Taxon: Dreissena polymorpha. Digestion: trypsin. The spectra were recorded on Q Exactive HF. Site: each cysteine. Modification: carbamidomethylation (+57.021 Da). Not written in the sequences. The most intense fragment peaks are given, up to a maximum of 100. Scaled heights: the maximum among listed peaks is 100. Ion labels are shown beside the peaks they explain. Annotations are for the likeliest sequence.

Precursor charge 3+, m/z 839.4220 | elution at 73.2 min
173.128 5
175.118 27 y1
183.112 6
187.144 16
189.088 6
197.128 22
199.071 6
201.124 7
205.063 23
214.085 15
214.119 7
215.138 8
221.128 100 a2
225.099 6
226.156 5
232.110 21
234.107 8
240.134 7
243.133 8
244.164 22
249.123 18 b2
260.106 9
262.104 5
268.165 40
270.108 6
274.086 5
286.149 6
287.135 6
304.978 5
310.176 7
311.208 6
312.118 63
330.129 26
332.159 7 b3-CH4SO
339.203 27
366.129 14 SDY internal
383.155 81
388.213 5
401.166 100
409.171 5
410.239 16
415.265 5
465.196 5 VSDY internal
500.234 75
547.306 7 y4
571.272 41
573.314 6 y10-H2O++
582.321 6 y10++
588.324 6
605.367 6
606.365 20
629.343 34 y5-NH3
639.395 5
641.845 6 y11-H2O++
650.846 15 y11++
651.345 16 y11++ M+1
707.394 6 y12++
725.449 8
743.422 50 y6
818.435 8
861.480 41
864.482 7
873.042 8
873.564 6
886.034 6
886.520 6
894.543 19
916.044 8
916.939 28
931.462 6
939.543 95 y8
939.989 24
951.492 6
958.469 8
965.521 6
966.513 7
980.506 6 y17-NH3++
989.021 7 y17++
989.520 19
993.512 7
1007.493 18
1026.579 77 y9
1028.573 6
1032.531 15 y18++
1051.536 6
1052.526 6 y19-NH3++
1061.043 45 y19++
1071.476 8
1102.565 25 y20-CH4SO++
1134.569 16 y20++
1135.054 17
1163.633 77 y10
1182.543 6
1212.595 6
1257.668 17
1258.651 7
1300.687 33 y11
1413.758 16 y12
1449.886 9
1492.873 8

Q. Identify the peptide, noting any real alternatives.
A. TFM[Oxidation]GSVSDYVLHHSPVPVLVCR
ID confidence: confident, 99%

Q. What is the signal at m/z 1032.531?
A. The ion y18++ accounts for m/z 1032.531: the last 18 residues (SVSDYVLHHSPVPVLVCR), charge 2+.

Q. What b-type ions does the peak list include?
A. b2.

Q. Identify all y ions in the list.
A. y1, y4, y6, y8, y9, y10, y11, y12, y17, y18, y19 and y20.